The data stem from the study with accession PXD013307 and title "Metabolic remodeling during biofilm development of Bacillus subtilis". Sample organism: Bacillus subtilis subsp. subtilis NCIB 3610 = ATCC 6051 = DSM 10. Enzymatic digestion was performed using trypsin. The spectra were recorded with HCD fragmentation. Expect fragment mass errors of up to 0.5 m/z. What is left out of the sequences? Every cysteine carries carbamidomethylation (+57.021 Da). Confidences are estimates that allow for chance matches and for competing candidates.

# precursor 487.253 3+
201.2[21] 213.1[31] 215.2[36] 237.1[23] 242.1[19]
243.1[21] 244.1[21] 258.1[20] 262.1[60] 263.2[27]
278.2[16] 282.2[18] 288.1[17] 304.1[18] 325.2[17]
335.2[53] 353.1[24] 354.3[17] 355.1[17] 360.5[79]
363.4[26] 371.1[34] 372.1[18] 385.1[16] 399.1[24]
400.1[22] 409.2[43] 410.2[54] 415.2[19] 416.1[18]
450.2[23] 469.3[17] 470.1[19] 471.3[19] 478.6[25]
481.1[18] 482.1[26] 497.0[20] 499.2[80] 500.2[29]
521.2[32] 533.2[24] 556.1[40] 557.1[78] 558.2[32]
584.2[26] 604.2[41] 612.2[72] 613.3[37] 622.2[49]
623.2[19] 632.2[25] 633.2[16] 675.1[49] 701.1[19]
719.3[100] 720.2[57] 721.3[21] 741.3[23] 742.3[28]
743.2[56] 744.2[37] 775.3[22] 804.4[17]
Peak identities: 242.1 b2 | 278.2 y2 | 282.2 b3-NH3 | 335.2 y3 | 360.5 y7 2+ | 371.1 b7 2+ | 450.2 y4 | 470.1 b9 2+ | 471.3 a5 | 499.2 b5 | 500.2 b5 M+1 | 521.2 y5 | 612.2 b6 | 613.3 b6 M+1 | 622.2 y6 | 623.2 y6 M+1 | 719.3 y7 | 720.2 y7 M+1 | 741.3 b7
Match: KLGAEIEPTADGMK
Certainty: 99%
Other possibilities: nothing close
Molecular formula: C62H106N16O22S
Theoretical neutral mass: 1458.7388 Da
Bonds covered: 9 of 13
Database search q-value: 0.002
From protein: 3-phosphoshikimate 1-carboxyvinyltransferase (aroA, P20691)
Location: 353-366
Protein's organism: Bacillus subtilis
Observed mass: 1458.737 Da
Stretches of unproven order: K1-L2, G3-E5, M13-K14